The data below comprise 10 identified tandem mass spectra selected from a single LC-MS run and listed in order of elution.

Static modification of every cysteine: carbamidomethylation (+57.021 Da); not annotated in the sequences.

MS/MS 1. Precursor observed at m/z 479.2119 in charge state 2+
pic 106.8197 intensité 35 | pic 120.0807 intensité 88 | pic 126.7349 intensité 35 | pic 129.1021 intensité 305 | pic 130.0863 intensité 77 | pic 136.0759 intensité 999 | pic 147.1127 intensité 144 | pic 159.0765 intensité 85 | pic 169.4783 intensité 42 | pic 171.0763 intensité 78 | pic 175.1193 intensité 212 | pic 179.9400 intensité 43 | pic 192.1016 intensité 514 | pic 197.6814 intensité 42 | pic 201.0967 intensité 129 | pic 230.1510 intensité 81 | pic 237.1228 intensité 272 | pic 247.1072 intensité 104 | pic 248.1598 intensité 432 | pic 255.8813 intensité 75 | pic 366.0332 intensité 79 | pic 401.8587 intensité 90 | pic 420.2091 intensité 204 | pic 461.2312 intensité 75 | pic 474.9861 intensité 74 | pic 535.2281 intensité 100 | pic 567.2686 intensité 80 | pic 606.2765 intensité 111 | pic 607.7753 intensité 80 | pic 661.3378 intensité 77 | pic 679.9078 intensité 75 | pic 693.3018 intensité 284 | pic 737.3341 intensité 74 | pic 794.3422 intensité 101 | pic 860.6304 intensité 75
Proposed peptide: YTSADGDTK - confident
Chemical formula: C39H60N10O18
Assigned peaks:
129.1021,y1-H2O
130.0863,y1-NH3
136.0759,imm. Y
147.1127,y1
159.0765,internal SA
230.1510,y2-H2O
237.1228,a2
247.1072,b2-H2O
248.1598,y2
420.2091,y4
535.2281,y5
606.2765,y6
693.3018,y7
794.3422,y8

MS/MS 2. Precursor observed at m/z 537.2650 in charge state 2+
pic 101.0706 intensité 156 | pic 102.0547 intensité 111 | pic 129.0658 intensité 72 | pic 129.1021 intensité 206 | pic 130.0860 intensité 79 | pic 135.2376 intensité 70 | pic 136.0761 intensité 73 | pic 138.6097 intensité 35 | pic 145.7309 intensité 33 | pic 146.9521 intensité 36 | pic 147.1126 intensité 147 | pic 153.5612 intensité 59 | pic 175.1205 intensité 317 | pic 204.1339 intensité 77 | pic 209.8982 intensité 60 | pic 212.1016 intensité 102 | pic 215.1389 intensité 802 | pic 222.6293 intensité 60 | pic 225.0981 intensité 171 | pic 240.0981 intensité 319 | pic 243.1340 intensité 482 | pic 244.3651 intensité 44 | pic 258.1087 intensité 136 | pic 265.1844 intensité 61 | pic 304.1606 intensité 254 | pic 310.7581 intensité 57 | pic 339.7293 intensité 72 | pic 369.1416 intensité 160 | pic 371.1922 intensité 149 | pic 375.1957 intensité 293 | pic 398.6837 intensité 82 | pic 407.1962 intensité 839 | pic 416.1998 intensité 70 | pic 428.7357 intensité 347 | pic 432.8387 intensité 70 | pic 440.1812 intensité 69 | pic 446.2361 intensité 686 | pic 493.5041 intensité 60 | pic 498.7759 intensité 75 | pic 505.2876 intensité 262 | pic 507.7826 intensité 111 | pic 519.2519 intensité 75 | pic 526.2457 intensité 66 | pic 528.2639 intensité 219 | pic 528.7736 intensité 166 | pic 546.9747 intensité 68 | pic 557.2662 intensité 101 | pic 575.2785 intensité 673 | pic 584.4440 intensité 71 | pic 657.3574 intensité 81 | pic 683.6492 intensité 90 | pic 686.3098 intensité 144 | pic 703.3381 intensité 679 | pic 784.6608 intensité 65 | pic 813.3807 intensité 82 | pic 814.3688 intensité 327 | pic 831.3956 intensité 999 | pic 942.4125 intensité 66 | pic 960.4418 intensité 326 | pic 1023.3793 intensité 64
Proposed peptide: LEQQEAAER - confident
Chemical formula: C43H72N14O18
Assigned peaks:
101.0706,imm. Q
102.0547,imm. E
175.1205,y1
215.1389,a2
240.0981,internal EQ-H2O
243.1340,b2
258.1087,internal EQ
304.1606,y2
371.1922,b3
375.1957,y3
407.1962,y7-H2O²⁺
416.1998,y7²⁺
446.2361,y4
528.2639,precursor-H2O²⁺
557.2662,y5-H2O
575.2785,y5
686.3098,y6-NH3
703.3381,y6
813.3807,y7-H2O
814.3688,y7-NH3
831.3956,y7
960.4418,y8

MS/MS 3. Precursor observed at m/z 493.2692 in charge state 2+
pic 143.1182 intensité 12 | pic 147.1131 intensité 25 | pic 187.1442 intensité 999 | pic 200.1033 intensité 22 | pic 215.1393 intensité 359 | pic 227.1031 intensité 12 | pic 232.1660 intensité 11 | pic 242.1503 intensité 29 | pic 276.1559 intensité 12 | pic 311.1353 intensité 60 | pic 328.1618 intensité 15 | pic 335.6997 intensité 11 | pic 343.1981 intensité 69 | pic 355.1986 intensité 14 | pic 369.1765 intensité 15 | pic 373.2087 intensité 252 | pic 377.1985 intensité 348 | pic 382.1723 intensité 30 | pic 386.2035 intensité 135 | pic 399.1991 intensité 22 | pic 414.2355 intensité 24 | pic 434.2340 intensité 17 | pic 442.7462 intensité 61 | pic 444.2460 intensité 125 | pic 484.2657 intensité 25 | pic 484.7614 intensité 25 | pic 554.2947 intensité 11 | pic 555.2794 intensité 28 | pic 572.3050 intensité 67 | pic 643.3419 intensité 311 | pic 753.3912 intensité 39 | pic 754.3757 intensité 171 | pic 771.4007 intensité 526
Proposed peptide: TLQAQAPEK - confident
Chemical formula: C42H72N12O15
Assigned peaks:
147.1131,y1
187.1442,a2
200.1033,internal QA
215.1393,b2
227.1031,internal PE
242.1503,internal LQ
276.1559,y2
328.1618,internal QAQ
343.1981,b3
355.1986,y3-H2O
373.2087,y3
377.1985,y7-H2O²⁺
386.2035,y7²⁺
399.1991,internal QAQA
414.2355,b4
434.2340,y8-NH3²⁺
442.7462,y8²⁺
444.2460,y4
484.2657,precursor-H2O²⁺
484.7614,precursor-NH3²⁺
554.2947,y5-H2O
555.2794,y5-NH3
572.3050,y5
643.3419,y6
753.3912,y7-H2O
754.3757,y7-NH3
771.4007,y7

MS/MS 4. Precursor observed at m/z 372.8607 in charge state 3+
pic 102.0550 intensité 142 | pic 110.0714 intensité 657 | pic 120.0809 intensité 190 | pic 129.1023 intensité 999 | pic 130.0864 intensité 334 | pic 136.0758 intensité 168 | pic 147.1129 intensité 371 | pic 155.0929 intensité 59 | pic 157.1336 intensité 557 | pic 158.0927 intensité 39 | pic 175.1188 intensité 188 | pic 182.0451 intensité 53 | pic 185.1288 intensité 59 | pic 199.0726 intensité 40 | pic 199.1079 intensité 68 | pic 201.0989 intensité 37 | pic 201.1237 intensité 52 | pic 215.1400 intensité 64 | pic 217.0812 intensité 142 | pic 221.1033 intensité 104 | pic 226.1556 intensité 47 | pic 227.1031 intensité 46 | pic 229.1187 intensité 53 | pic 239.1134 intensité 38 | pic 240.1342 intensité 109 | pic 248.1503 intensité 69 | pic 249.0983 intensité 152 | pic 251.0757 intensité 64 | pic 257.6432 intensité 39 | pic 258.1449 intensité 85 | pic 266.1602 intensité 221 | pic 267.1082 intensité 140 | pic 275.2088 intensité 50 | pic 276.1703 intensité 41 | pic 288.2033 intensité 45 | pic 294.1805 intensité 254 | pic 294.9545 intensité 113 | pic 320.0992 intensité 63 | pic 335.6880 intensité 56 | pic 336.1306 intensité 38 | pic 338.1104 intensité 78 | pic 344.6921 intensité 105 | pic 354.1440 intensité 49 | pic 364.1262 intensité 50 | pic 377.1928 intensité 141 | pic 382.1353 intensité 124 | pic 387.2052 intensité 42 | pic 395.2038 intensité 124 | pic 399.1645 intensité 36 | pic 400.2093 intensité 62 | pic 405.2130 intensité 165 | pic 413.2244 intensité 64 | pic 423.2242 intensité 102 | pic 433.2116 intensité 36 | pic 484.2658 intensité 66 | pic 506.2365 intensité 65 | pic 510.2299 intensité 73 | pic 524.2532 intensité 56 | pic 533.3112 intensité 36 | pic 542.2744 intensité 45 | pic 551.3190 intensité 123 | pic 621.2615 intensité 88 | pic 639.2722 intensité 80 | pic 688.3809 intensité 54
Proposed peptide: ALDEHKEFK - confident
Chemical formula: C50H77N13O16
Assigned peaks:
102.0550,imm. E
110.0714,imm. H
120.0809,imm. F
129.1023,y1-H2O
130.0864,y1-NH3
147.1129,y1
157.1336,a2
185.1288,b2
276.1703,y2-H2O
294.1805,y2
335.6880,y5-H2O²⁺
344.6921,y5²⁺
364.1262,internal DEH-H2O
377.1928,internal EHK-H2O
382.1353,internal DEH
395.2038,internal EHK
400.2093,y6-H2O²⁺
405.2130,y3-H2O
423.2242,y3
510.2299,internal DEHK
533.3112,y4-H2O
542.2744,internal HKEF
551.3190,y4
688.3809,y5

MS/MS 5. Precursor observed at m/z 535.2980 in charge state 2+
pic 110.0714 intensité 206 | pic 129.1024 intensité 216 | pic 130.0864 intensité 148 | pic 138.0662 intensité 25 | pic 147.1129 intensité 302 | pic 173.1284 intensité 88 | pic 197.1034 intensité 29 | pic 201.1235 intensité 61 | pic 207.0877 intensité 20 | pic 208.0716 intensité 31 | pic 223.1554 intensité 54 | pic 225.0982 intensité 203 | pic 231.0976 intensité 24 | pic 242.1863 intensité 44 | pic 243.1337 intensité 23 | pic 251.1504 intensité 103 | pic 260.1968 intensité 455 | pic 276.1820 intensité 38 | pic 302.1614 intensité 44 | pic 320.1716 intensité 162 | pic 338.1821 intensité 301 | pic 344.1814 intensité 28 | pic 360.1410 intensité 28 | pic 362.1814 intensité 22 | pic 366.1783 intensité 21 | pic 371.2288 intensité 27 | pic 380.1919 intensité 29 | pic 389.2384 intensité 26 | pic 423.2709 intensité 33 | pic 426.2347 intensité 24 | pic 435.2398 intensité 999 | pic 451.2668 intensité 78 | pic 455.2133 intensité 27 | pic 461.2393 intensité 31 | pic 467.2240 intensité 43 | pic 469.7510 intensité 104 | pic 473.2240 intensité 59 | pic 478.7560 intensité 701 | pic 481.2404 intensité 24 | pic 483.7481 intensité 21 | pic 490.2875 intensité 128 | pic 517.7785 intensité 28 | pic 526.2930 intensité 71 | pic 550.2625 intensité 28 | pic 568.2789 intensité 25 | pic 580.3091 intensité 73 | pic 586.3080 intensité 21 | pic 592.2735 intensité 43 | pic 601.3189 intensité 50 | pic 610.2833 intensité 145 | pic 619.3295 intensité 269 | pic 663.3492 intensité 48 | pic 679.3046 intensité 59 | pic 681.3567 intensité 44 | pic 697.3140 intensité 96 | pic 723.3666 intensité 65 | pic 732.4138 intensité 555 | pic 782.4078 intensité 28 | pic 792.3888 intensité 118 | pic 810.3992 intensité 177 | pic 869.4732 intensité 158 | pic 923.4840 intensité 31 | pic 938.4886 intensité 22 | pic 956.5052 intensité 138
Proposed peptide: ISHLETELK - confident
Chemical formula: C47H80N12O16
Assigned peaks:
110.0714,imm. H
129.1024,y1-H2O
130.0864,y1-NH3
147.1129,y1
173.1284,a2
197.1034,internal SH-CO
201.1235,b2
207.0877,internal SH-H2O
223.1554,internal HL-CO
225.0982,internal SH
231.0976,internal ET
242.1863,y2-H2O
243.1337,internal LE
251.1504,internal HL
260.1968,y2
320.1716,b3-H2O
338.1821,b3
344.1814,internal LET
360.1410,internal ETE
362.1814,internal HLE-H2O
371.2288,y3-H2O
380.1919,internal HLE
389.2384,y3
423.2709,a4
426.2347,y7-H2O²⁺
435.2398,y7²⁺
451.2668,b4
467.2240,internal SHLE
469.7510,y8-H2O²⁺
473.2240,internal LETE
478.7560,y8²⁺
481.2404,internal HLET
490.2875,y4
526.2930,precursor-H2O²⁺
580.3091,b5
601.3189,y5-H2O
619.3295,y5
663.3492,b6-H2O
681.3567,b6
732.4138,y6
782.4078,a7
792.3888,b7-H2O
810.3992,b7
869.4732,y7
923.4840,b8
938.4886,y8-H2O
956.5052,y8

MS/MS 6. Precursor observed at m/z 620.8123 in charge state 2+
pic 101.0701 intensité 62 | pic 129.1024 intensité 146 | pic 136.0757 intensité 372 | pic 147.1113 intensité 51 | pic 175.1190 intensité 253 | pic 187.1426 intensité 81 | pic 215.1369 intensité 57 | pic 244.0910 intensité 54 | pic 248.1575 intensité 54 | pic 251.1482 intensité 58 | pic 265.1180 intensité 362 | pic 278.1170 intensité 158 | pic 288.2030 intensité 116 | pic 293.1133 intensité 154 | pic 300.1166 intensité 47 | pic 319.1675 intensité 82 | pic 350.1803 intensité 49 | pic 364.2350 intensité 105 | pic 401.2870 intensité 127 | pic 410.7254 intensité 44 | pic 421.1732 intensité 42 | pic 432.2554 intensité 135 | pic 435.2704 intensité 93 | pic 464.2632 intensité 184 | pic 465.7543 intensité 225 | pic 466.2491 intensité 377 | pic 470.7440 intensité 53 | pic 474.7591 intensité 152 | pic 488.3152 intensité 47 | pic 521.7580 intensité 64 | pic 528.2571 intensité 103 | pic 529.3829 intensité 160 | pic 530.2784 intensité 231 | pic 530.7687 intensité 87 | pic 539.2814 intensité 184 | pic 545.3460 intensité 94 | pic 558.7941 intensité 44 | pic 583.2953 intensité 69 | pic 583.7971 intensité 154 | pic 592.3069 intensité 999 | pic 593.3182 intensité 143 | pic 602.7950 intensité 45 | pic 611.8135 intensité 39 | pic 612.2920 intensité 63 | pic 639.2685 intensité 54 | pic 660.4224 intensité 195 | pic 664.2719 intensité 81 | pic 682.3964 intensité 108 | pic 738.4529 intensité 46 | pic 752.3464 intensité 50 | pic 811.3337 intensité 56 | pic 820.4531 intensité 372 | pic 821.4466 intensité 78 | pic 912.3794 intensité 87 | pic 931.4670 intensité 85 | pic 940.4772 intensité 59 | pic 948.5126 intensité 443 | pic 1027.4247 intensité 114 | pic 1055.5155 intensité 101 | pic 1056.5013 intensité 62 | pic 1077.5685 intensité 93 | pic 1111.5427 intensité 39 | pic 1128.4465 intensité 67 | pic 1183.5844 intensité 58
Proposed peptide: YEQCMKILR - confident
Chemical formula: C53H89N15O15S2
Assigned peaks:
101.0701,imm. Q
136.0757,imm. Y
175.1190,y1
265.1180,a2
288.2030,y2
293.1133,b2
401.2870,y3
421.1732,b3
466.2491,y7-NH3²⁺
474.7591,y7²⁺
529.3829,y4
530.2784,y8-H2O²⁺
530.7687,y8-NH3²⁺
539.2814,y8²⁺
611.8135,precursor-H2O²⁺
660.4224,y5
820.4531,y6
948.5126,y7

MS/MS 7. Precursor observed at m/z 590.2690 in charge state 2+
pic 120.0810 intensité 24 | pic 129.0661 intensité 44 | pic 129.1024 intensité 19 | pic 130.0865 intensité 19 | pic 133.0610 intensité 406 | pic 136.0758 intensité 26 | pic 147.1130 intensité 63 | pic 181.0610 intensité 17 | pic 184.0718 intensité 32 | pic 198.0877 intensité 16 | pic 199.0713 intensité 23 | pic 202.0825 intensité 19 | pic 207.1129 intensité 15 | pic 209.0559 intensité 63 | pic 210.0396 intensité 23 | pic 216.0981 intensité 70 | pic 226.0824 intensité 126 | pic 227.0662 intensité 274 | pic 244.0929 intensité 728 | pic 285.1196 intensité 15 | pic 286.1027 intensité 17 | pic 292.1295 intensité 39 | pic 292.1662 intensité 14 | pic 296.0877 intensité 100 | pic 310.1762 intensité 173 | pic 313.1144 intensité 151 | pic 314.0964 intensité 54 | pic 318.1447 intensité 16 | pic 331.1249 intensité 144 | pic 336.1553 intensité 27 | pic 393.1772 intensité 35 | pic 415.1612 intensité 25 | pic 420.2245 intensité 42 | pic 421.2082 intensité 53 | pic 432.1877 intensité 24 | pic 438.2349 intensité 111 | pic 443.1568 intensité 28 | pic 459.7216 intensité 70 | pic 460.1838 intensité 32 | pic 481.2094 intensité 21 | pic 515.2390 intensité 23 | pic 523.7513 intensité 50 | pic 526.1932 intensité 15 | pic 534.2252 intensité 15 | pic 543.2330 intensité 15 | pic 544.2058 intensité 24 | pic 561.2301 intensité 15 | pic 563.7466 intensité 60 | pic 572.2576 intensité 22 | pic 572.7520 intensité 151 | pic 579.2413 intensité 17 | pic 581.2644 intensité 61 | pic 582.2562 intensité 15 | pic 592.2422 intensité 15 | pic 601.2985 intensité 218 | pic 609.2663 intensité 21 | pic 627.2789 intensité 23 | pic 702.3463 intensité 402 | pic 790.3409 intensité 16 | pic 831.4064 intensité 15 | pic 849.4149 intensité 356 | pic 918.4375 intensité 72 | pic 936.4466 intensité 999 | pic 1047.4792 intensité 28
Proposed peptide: DQSFTYQYK - confident
Chemical formula: C54H74N12O18
Assigned peaks:
120.0810,imm. F
129.1024,y1-H2O
130.0865,y1-NH3
136.0758,imm. Y
147.1130,y1
216.0981,a2
226.0824,b2-H2O
227.0662,b2-NH3
244.0929,b2
292.1295,internal YQ
292.1662,y2-H2O
310.1762,y2
313.1144,b3-H2O
314.0964,b3-NH3
318.1447,internal SFT-H2O
331.1249,b3
336.1553,internal SFT
393.1772,internal TYQ
420.2245,y3-H2O
421.2082,y3-NH3
438.2349,y3
459.7216,y7-H2O²⁺
460.1838,b4-H2O
523.7513,y8-H2O²⁺
561.2301,b5-H2O
579.2413,b5
581.2644,precursor-H2O²⁺
601.2985,y4
702.3463,y5
831.4064,y6-H2O
849.4149,y6
918.4375,y7-H2O
936.4466,y7
1047.4792,y8-NH3

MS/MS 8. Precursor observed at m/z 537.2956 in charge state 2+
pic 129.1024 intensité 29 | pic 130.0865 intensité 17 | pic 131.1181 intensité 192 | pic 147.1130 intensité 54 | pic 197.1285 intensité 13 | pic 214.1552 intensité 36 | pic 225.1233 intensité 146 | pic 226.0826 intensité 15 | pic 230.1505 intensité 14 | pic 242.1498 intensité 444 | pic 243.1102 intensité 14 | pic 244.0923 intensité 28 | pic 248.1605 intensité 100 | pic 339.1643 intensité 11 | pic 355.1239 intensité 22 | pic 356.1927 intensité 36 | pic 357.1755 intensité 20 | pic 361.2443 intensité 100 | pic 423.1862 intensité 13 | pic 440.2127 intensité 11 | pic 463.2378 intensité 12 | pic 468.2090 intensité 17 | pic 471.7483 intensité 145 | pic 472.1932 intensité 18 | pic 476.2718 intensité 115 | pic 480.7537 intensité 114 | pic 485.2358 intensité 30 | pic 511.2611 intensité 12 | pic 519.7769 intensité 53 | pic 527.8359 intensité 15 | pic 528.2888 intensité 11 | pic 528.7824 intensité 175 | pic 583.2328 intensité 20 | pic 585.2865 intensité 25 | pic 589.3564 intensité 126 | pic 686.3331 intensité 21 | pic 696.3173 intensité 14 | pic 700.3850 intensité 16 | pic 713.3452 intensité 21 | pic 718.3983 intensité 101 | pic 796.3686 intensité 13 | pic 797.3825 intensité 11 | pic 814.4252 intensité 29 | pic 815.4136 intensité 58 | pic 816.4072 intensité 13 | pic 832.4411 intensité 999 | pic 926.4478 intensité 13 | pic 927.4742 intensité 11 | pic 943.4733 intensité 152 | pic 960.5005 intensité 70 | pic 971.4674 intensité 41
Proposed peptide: LQNELDLTK - confident
Chemical formula: C46H80N12O17
Assigned peaks:
129.1024,y1-H2O
130.0865,y1-NH3
147.1130,y1
214.1552,a2
225.1233,b2-NH3
226.0826,internal NE-H2O
230.1505,y2-H2O
242.1498,b2
243.1102,internal QN
244.0923,internal NE
248.1605,y2
339.1643,b3-NH3
356.1927,b3
357.1755,internal NEL
361.2443,y3
468.2090,b4-NH3
471.7483,y8-H2O²⁺
476.2718,y4
480.7537,y8²⁺
485.2358,b4
528.2888,precursor-H2O²⁺
528.7824,precursor-NH3²⁺
589.3564,y5
696.3173,b6-NH3
700.3850,y6-H2O
713.3452,b6
718.3983,y6
814.4252,y7-H2O
815.4136,y7-NH3
832.4411,y7
927.4742,b8
943.4733,y8-NH3
960.5005,y8

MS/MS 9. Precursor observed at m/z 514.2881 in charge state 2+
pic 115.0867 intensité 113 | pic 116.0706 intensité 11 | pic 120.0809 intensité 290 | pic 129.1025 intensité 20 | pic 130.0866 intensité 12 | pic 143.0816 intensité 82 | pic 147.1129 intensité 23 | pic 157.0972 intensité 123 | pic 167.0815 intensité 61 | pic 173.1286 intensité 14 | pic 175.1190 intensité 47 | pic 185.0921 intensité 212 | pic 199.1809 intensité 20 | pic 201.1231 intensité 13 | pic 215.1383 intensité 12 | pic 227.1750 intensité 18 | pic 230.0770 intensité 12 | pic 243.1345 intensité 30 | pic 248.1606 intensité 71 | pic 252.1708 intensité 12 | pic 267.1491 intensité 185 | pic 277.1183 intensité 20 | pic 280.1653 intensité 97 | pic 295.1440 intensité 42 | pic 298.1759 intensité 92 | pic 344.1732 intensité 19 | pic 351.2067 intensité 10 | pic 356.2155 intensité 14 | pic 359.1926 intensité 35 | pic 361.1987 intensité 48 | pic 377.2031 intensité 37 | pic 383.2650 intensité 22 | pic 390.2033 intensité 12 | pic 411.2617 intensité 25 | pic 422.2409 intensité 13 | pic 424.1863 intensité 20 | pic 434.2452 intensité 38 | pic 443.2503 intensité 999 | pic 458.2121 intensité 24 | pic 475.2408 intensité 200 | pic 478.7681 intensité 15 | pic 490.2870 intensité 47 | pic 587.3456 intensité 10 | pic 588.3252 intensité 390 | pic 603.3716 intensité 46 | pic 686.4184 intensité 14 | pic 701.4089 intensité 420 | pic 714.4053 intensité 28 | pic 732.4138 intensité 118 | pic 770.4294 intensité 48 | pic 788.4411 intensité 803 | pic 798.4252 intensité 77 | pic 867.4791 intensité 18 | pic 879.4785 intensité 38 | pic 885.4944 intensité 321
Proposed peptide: AAPSLLNWR - confident
Chemical formula: C47H74N14O12
Assigned peaks:
115.0867,a2
143.0816,b2
157.0972,internal PS-CO
167.0815,internal PS-H2O
173.1286,internal SL-CO
175.1190,y1
185.0921,internal PS
199.1809,internal LL-CO
201.1231,internal SL
227.1750,internal LL
280.1653,internal PSL-H2O
298.1759,internal PSL
344.1732,y2-NH3
351.2067,y5²⁺
361.1987,y2
411.2617,internal PSLL
422.2409,b5-H2O
434.2452,y7-H2O²⁺
443.2503,y7²⁺
458.2121,y3-NH3
475.2408,y3
478.7681,y8²⁺
588.3252,y4
701.4089,y5
770.4294,y6-H2O
788.4411,y6
867.4791,y7-H2O
885.4944,y7

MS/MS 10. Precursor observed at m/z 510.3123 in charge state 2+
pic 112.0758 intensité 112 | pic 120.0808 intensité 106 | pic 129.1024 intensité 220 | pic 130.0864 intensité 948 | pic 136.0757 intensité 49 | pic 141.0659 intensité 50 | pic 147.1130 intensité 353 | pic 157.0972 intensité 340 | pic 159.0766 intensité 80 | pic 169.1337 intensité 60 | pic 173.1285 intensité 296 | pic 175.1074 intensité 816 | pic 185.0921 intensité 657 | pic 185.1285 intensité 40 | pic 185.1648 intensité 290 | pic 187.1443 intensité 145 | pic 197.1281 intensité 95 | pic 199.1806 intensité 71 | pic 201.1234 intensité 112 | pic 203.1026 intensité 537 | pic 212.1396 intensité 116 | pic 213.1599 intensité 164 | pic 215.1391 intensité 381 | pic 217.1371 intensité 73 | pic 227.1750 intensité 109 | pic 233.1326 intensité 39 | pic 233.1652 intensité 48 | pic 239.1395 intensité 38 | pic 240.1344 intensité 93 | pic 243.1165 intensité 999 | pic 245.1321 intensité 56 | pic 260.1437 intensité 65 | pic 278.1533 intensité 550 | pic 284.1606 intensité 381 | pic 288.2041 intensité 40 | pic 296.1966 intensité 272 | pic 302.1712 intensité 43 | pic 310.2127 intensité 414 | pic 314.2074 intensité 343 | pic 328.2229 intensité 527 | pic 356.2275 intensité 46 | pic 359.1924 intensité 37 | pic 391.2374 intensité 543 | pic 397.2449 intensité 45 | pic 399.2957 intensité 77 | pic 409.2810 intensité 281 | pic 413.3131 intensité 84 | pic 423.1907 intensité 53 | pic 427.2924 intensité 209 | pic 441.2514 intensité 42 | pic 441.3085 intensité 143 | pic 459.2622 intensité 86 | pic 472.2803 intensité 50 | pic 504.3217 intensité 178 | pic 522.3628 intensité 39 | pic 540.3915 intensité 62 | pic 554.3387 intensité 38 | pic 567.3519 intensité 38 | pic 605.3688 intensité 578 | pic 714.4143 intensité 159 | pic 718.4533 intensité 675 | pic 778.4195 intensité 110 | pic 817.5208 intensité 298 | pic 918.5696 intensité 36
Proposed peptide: TTVITILMK - confident
Chemical formula: C46H86N10O13S
Assigned peaks:
129.1024,y1-H2O
130.0864,y1-NH3
147.1130,y1
173.1285,internal TV-CO
175.1074,a2
185.0921,b2-H2O
185.1648,internal VI-CO
187.1443,internal IT-CO
197.1281,internal IT-H2O
199.1806,internal IL-CO
201.1234,internal TV
203.1026,b2
213.1599,internal VI
215.1391,internal IT
217.1371,internal LM-CO
227.1750,internal IL
245.1321,internal LM
260.1437,y2-H2O
278.1533,y2
284.1606,b3-H2O
296.1966,internal TVI-H2O
302.1712,b3
310.2127,internal ITI-H2O
314.2074,internal TVI
328.2229,internal ITI
391.2374,y3
397.2449,b4-H2O
427.2924,internal VITI
441.3085,internal ITIL
459.2622,internal TILM
504.3217,y4
605.3688,y5
718.4533,y6
817.5208,y7
918.5696,y8

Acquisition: Conditions of this sample: run type: standard. Which fragmentation method? HCD. Sample: chemically synthesised peptides.